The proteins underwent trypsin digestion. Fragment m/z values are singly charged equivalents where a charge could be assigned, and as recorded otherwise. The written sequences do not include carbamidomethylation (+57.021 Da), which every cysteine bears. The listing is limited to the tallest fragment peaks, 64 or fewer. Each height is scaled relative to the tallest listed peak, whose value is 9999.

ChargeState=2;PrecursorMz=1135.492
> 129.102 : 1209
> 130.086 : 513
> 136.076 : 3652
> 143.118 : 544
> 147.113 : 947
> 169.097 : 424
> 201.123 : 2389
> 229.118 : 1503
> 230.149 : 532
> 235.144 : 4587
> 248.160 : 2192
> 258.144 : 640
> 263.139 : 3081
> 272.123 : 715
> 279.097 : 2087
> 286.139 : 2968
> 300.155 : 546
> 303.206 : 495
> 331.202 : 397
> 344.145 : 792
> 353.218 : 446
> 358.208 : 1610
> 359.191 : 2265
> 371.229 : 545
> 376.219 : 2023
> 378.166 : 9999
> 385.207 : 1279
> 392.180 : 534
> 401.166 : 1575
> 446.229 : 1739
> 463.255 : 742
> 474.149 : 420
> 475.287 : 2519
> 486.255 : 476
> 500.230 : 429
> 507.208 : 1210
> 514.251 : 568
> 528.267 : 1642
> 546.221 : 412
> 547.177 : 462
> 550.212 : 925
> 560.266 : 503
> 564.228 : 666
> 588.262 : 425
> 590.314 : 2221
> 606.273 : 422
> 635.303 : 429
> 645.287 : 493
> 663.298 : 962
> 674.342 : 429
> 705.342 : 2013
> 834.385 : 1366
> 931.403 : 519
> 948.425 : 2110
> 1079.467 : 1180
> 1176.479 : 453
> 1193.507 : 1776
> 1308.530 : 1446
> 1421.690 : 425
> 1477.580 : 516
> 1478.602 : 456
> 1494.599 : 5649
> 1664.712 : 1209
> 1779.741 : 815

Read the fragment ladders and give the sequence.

The precursor ion (m/z 1135.492, charge 2+) has a neutral mass of 2268.969 Da.

Reading the y ions from the C-terminus, with water plus a proton (19.018) as the start:
y1 147.113: +128.095 = K
y2 248.160: +101.047 = T
y3 376.219: +128.059 = Q
y4 475.287: +99.068 = V
y5 590.314: +115.027 = D
y6 705.342: +115.028 = D
y7 834.385: +129.043 = E
y8 948.425: +114.040 = N
y9 1079.467: +131.042 = M
y10 1193.507: +114.040 = N
y11 1308.530: +115.023 = D
y ion 1494.599: +186.069 = a gap (could be W, or A + D, or E + G, in either order)
y ion 1664.712: +170.113 = a gap (could be A + V, or G + L/I, in either order)
y ion 1779.741: +115.029 = D
From the final y ion to the full peptide (MH+): 490.24 = an unread stretch

Starting from a proton (1.007), the b series reads from the N-terminus:
b2 263.139: +262.132 = a gap (could be V + Y, in either order)
b3 378.166: +115.027 = D
b5 606.273: +228.107 = a gap (could be D + L/I, or E + V, or M + P, in either order)
b6 663.298: +57.025 = G

Joining the ladders at b 378.166 and y 1779.741: 113.08 = L/I
Joining the ladders at b 663.298 and y 1494.599: 113.09 = L/I

These steps get as far as [gap 262.132]DLDGL[gap 186.069]DNMNEDDVQTK, leaving the gaps open. Mass does not tell L from I, so L stands for either.

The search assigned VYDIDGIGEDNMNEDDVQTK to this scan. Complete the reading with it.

Gap 262.132 -> VY (262.132)
Gap 186.069 -> GE (186.064)
Its calculated mass is 2268.969 Da, and the precursor gives 2268.969.

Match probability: 0.99
Identified fragments: {"147.113": "y_1", "248.160": "y_2", "376.219": "y_3", "475.287": "y_4", "590.314": "y_5", "705.342": "y_6", "834.385": "y_7", "948.425": "y_8", "1079.467": "y_9", "1193.507": "y_10", "1308.530": "y_11", "1494.599": "y_13", "1664.712": "y_15", "1779.741": "y_16", "263.139": "b_2", "378.166": "b_3", "606.273": "b_5", "663.298": "b_6", "129.102": "y_1-H2O", "130.086": "y_1-NH3", "230.149": "y_2-H2O", "358.208": "y_3-H2O", "359.191": "y_3-NH3", "931.403": "y_8-NH3", "1176.479": "y_10-NH3", "1477.580": "y_13-NH3", "588.262": "b_5-H2O", "645.287": "b_6-H2O", "235.144": "a_2", "635.303": "a_6", "201.123": "DI-CO internal", "229.118": "DI internal", "279.097": "YD internal", "286.139": "IDG internal", "300.155": "IGE internal", "344.145": "DID internal", "392.180": "YDI internal", "401.166": "DIDG internal", "474.149": "NEDD internal", "507.208": "YDID internal", "136.076": "imm Y"}